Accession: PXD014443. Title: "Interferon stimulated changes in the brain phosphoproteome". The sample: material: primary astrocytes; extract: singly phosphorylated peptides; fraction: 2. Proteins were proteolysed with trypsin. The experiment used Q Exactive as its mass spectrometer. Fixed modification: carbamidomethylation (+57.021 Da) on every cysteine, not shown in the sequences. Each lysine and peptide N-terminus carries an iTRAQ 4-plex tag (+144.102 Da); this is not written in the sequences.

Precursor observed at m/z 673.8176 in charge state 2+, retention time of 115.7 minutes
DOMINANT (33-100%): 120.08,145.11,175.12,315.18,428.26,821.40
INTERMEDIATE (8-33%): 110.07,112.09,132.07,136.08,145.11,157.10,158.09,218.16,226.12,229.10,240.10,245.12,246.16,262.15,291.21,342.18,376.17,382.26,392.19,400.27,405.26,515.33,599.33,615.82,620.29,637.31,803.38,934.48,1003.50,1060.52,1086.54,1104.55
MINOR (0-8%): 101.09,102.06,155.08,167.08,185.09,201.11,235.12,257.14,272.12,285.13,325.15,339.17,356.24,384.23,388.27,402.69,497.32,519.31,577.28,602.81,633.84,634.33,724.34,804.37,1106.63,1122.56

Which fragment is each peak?
y1 (175.12); y2 (262.15); y5 (637.31); y6 (724.34); y7 (821.40); y8 (934.48); b1 (246.16); y1-NH3 (158.09); y2-NH3 (245.12); y3-NH3 (392.19); y5-NH3 (620.29); y7-H2O (803.38); y7-NH3 (804.37); y9-H3PO4 (1003.50); b2-H3PO4 (315.18); b3-H3PO4 (428.26); a1 (218.16); internal PS-CO (157.10); internal PS-H2O (167.08); internal PS (185.09); internal PM-CO (201.11); internal PM (229.10); internal PMF (376.17); immonium R-NH3 (112.09); immonium F (120.08); cleaved tag (145.11)

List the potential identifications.
TS[+79.9663]LPSPMFSR
Conf.: 0.99
Alternatives: -